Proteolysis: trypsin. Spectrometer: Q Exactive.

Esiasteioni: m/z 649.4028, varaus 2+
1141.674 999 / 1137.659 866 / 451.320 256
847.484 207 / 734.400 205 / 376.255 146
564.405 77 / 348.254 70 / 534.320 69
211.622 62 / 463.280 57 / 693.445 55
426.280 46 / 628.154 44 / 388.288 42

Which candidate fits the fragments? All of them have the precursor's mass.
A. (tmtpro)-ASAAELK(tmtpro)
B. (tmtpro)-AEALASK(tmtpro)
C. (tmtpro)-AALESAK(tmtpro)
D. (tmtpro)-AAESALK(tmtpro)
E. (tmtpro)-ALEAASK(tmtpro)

Candidate A.

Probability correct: 0.99
Fragment ions:
| m/z | ion |
|---|---|
| 348.25 | a1 |
| 376.26 | b1 |
| 451.32 | y1 |
| 463.28 | b2 |
| 534.32 | b3 |
| 564.41 | y2 |
| 693.45 | y3 |
| 734.40 | b5 |
| 847.48 | b6 |